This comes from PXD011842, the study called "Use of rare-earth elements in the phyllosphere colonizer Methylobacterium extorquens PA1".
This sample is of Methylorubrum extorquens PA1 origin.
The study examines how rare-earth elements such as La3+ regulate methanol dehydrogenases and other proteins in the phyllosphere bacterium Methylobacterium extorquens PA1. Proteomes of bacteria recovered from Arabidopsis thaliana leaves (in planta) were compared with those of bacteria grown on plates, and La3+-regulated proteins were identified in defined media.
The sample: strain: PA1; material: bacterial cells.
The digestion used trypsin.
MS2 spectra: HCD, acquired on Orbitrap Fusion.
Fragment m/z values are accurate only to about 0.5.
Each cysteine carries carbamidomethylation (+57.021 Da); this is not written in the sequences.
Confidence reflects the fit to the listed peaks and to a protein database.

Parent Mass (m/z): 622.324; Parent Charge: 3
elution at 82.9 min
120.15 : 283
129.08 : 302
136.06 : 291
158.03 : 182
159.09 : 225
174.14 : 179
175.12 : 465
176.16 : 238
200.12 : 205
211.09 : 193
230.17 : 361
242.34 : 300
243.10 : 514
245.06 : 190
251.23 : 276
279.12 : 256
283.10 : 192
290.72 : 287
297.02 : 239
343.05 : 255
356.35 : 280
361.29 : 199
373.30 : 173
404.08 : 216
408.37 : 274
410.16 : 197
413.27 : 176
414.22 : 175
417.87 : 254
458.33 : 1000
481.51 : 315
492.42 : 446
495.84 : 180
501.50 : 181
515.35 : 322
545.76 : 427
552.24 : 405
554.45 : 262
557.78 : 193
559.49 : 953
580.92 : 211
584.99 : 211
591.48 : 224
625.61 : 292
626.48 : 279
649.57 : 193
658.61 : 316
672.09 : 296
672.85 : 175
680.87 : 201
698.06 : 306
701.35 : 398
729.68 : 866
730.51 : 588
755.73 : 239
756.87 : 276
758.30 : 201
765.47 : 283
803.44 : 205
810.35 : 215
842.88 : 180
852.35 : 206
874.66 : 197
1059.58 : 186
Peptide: GANLNAGFYDLGLTPSVR, 99%
Modifications: none
Monoisotopic mass: 1863.9479 Da
Backbone bonds with an ion: 8 of 17
Observed mass: 1863.950 Da
Peak identities:
120.15 : 283 imm F
129.08 : 302 b2
136.06 : 291 imm Y
158.03 : 182 y1-NH3
159.09 : 225 none
174.14 : 179 none
175.12 : 465 y1
176.16 : 238 none
200.12 : 205 none
211.09 : 193 none
230.17 : 361 none
242.34 : 300 none
243.10 : 514 b3
245.06 : 190 none
251.23 : 276 none
279.12 : 256 none
283.10 : 192 none
290.72 : 287 none
297.02 : 239 none
343.05 : 255 none
356.35 : 280 b4
361.29 : 199 y3
373.30 : 173 none
404.08 : 216 none
408.37 : 274 none
410.16 : 197 none
413.27 : 176 none
414.22 : 175 none
417.87 : 254 none
458.33 : 1000 y4
481.51 : 315 none
492.42 : 446 none
495.84 : 180 none
501.50 : 181 none
515.35 : 322 none
545.76 : 427 none
552.24 : 405 none
554.45 : 262 none
557.78 : 193 none
559.49 : 953 y5
580.92 : 211 none
584.99 : 211 none
591.48 : 224 none
625.61 : 292 none
626.48 : 279 none
649.57 : 193 none
658.61 : 316 none
672.09 : 296 none
672.85 : 175 none
680.87 : 201 none
698.06 : 306 none
701.35 : 398 none
729.68 : 866 y7
730.51 : 588 none
755.73 : 239 y14^2+
756.87 : 276 none
758.30 : 201 none
765.47 : 283 none
803.44 : 205 none
810.35 : 215 none
842.88 : 180 none
852.35 : 206 none
874.66 : 197 none
1059.58 : 186 none